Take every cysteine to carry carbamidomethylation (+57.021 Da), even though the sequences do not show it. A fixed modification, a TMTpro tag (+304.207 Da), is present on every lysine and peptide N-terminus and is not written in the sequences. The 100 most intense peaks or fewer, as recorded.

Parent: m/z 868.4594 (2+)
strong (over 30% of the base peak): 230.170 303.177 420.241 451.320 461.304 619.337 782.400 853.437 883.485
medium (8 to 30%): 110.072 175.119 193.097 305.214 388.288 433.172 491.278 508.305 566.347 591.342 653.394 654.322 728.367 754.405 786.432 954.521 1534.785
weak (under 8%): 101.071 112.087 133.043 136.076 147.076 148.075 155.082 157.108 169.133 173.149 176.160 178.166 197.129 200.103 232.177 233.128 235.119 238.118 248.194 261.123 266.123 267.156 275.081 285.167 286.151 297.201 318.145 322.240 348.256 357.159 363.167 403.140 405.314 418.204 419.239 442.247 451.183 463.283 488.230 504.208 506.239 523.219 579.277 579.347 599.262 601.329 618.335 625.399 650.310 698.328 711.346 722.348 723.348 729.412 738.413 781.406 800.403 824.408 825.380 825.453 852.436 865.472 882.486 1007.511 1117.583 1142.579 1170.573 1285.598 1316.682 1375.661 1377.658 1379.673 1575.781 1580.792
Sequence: DAQYAPGYDK
Probability correct: 99%
Precursor error: -1.8 ppm
Share of listed intensity explained: 62%
Protein: Complement factor B (CFB, P00751)
Location: 659-668
Protein's organism: Homo sapiens
Peak annotations: 883.485 -> y5, 619.337 -> b3, 782.400 -> b4, 451.320 -> y1, 420.241 -> b1, 853.437 -> b5, 305.214 -> intact tag, 491.278 -> b2, 754.405 -> a4, 954.521 -> y6, 591.342 -> a3, 566.347 -> y2, 433.172 -> internal PGYD, 786.432 -> y4, 463.283 -> a2, 1117.583 -> y7, 729.412 -> y3, 865.472 -> y5-18, 136.076 -> immonium Y, 1285.598 -> b9, 200.103 -> internal AQ, 1316.682 -> y9, 155.082 -> internal PG, 363.167 -> internal AQY, 1007.511 -> b7, 318.145 -> internal PGY, 101.071 -> immonium Q, 442.247 -> y5^2, 1142.579 -> a8, 1170.573 -> b8, 601.329 -> b3-18

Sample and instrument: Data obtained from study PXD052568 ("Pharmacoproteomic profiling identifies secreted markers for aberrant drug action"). This sample is of Homo sapiens origin. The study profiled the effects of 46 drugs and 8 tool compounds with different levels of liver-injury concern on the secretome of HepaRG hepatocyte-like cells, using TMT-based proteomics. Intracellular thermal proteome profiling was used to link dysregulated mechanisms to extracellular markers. Experimental condition: strain: HepaRG. Enzymatic digestion was performed using trypsin.